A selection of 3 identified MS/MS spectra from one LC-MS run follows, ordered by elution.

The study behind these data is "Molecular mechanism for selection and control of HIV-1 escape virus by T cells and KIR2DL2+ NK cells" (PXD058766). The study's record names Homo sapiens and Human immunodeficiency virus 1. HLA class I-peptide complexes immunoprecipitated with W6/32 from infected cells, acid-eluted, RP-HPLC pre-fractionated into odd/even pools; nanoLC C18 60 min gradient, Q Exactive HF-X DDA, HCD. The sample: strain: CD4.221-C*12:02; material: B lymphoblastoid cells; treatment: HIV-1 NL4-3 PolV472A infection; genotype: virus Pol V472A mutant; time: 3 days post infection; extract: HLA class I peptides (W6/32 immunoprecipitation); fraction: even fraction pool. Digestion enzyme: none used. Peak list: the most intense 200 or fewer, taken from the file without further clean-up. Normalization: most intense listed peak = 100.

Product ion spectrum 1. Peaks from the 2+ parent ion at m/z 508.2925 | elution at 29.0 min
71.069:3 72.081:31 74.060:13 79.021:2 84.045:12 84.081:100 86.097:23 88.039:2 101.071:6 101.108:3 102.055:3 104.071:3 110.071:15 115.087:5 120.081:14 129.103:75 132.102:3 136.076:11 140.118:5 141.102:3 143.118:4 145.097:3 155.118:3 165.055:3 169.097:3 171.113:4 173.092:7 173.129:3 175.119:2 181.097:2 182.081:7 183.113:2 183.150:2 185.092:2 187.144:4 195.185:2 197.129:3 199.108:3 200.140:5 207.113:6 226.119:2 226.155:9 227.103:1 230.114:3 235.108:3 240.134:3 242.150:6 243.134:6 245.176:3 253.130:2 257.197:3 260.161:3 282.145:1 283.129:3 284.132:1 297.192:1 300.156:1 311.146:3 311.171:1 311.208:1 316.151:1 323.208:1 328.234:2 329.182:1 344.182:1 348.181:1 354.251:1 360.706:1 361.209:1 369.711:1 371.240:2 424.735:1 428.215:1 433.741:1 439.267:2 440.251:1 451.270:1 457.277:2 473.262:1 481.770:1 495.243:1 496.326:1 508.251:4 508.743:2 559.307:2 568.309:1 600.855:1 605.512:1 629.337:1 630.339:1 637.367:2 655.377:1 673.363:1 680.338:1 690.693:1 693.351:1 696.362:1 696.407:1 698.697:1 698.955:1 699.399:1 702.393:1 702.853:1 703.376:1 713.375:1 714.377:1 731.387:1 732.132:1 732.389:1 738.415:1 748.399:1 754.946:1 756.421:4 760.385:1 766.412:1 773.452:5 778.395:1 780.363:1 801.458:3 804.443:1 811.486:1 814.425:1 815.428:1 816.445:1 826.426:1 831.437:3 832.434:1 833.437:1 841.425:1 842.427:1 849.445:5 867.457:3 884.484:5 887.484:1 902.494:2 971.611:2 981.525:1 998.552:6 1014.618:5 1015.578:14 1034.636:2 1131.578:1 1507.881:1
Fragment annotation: T immonium (74.060), E-H2O immonium (84.045), K-NH3 immonium (84.081), L/I immonium (86.097), Q immonium (101.071), a1 (101.108), E immonium (102.055), y1 (132.102), b2-NH3 (183.113), b2 (200.140), y2-H2O (242.150), y2-NH3 (243.134), y2 (260.161), b3-NH3 (311.208), b3 (328.234), y3-NH3 (344.182), y3 (361.209), b7-H2O²⁺ (369.711), b8-H2O²⁺ (433.741), b4-H2O (439.267), b4-NH3 (440.251), b4 (457.277), y5 (559.307), b6-H2O (637.367), b6 (655.377), b7-H2O (738.415), b7 (756.421), y7 (816.445), b8-NH3 (867.457), b8 (884.484), y8 (887.484), precursor (1015.578)
Candidate: KAKEPTTQI
Conf.: 90%
Mods: none | Share of listed intensity explained: 40% | Protein: Inositol 1,4,5-trisphosphate-gated calcium channel ITPR1 (ITPR1, Q14643) | Position in protein: 1908-1916

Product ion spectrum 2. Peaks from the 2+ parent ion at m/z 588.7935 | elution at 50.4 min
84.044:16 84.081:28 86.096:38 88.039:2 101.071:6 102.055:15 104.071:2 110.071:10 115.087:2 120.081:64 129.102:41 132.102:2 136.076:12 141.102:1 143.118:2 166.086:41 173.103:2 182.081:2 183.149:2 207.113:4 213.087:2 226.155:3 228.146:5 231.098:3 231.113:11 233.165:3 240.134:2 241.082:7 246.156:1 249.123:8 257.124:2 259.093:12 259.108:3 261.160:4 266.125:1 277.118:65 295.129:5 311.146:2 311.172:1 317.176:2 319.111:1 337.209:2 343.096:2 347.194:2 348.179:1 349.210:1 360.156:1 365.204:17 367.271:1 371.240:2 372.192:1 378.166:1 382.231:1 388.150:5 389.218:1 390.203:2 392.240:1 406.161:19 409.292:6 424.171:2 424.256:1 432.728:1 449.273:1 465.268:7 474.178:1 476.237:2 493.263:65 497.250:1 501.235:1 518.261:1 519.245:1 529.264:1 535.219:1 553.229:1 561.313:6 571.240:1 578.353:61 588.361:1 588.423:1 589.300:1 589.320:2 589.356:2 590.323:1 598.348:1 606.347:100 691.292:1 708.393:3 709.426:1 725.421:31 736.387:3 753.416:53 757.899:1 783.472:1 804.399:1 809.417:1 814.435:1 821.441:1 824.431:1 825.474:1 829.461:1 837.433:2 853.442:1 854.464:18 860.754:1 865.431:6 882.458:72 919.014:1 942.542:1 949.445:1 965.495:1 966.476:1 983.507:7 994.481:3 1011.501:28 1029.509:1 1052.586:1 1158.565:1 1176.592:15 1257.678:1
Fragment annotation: E-H2O immonium (84.044), L/I immonium (86.096), Q immonium (101.071), E immonium (102.055), H immonium (110.071), F immonium (120.081), y1 (166.086), b2 (228.146), int EE-CO (231.098), int IF-CO (233.165), int EE-H2O (241.082), int EE (259.093), int IF (261.160), int HQ (266.125), y2-H2O (277.118), y2 (295.129), a3 (337.209), b3-H2O (347.194), b3-NH3 (348.179), b3 (365.204), int IFE-H2O (372.192), int QIF (389.218), int IFE (390.203), y3-H2O (406.161), y3 (424.171), b7-H2O²⁺ (432.728), a4 (465.268), b4-NH3 (476.237), b4 (493.263), b8-H2O²⁺ (497.250), int QIFE (518.261), int IFEE (519.245), y4-H2O (553.229), y4 (571.240), a5 (578.353), b5 (606.347), a6 (725.421), b6-NH3 (736.387), b6 (753.416), a7 (854.464), b7-NH3 (865.431), b7 (882.458), y7 (949.445), a8 (983.507), b8-NH3 (994.481), b8 (1011.501)
Candidate: RAHQIFEEF
Conf.: 99%
Mods: none | Share of listed intensity explained: 79% | Protein: Regulator of G-protein signaling 16 (RGS16, O15492) | Position in protein: 113-121

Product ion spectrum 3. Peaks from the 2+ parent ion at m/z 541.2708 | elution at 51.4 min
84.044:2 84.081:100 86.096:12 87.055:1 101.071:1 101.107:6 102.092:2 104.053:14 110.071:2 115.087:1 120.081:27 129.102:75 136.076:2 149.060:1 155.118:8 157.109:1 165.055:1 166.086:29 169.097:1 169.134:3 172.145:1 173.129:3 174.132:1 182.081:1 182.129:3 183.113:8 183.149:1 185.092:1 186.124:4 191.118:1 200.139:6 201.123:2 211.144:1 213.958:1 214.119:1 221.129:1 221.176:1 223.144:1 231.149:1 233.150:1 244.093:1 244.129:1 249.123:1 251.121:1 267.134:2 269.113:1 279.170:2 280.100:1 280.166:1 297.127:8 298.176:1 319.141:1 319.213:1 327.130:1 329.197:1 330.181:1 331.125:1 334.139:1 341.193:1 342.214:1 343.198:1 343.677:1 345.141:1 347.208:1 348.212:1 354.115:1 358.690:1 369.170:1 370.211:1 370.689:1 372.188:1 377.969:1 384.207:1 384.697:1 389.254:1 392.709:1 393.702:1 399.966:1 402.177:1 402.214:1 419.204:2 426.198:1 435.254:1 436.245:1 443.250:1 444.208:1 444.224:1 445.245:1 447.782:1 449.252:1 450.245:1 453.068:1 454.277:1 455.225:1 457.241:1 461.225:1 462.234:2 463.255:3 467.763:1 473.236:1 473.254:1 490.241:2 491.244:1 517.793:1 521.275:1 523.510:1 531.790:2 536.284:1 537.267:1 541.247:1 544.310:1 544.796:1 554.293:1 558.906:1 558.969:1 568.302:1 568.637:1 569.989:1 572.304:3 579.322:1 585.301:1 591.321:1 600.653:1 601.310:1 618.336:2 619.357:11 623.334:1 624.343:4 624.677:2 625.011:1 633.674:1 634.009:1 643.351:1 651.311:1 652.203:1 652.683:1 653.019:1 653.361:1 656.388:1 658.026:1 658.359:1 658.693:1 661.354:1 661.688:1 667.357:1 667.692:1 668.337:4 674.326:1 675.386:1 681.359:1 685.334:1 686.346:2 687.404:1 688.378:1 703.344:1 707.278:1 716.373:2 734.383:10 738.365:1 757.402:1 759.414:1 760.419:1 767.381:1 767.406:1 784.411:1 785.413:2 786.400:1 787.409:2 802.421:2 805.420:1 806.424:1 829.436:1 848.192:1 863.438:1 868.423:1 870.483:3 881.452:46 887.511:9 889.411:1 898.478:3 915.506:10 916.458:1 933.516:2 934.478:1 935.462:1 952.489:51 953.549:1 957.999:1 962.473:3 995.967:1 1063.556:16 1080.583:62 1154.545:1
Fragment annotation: Q-NH3 immonium (84.044), K-NH3 immonium (84.081), a1 (87.055), Q immonium (101.071), K immonium (101.107), M immonium (104.053), F immonium (120.081), y1 (166.086), a2 (186.124), b2 (214.119), y2 (297.127), b3 (342.214), b6²⁺ (343.677), b7-H2O²⁺ (384.207), b7-NH3²⁺ (384.697), y7-NH3²⁺ (426.198), b4 (457.241), b5 (585.301), b6-H2O (668.337), b6 (686.346), b7-H2O (767.406), b7 (785.413), y7 (868.423), b8 (916.458)
Candidate: NVKDQTVMF
Conf.: 95%
Mods: none | Share of listed intensity explained: 32% | Protein: Nuclear receptor subfamily 1 group D member 1 (NR1D1, P20393) | Position in protein: 489-497
Probable second peptide in the scan: KAFDRPSLF [z=2] - b2 (200.139), y2 (279.170), b3 (347.208), b4 (462.234), y4 (463.255), b5 (618.336), y5 (619.357), y6 (734.383), b7 (802.421), y7 (881.452), b8 (915.506), y8 (952.489)